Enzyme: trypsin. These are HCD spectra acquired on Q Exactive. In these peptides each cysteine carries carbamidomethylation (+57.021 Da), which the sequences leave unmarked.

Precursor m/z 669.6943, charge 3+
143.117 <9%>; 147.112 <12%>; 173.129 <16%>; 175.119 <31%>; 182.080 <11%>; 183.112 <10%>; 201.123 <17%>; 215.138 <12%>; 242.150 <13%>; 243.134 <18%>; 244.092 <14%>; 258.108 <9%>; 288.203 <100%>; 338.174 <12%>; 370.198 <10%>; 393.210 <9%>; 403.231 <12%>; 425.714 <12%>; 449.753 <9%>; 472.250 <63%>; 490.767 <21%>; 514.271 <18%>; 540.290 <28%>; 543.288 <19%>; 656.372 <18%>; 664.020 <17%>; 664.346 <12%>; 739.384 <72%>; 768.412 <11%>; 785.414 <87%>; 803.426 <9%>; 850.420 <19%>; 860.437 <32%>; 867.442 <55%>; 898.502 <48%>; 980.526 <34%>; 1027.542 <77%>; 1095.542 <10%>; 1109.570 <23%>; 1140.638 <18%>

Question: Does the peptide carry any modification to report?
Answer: Affirmative: deamidation on N4 and deamidation on N15.

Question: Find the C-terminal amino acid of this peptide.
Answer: R = arginine.

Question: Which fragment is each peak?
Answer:
173.129: internal TV-CO
175.119: y1
183.112: internal TV-H2O
201.123: internal TV
215.138: internal LE-CO
242.150: internal LQ
243.134: internal LE
288.203: y2
370.198: y6^2
393.210: b7^2
403.231: y3
425.714: y7-NH3^2
449.753: b8^2
472.250: b4
490.767: y8^2
514.271: b9^2
540.290: y4
543.288: b5
656.372: b6
664.020: precursor-NH3^3
739.384: y6
768.412: y13^2
785.414: b7
850.420: y7-NH3
860.437: b15^2
867.442: y7
898.502: b8
980.526: y8
1027.542: b9
1109.570: y9

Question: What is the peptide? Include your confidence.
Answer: RTVN[Deamidated]ALEIELQAQHN[Deamidated]LR [98%]

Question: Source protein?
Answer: Keratin, type I cuticular Ha1 (KRT31, Q15323), residues 277 to 293 (not unique: other genes encoding it, 3).

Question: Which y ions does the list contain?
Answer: y1, y2, y3, y4, y6, y7, y8, y9 and y13.

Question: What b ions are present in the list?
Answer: b4, b5, b6, b7, b8, b9 and b15.

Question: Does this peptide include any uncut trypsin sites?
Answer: 1 missed: after R1.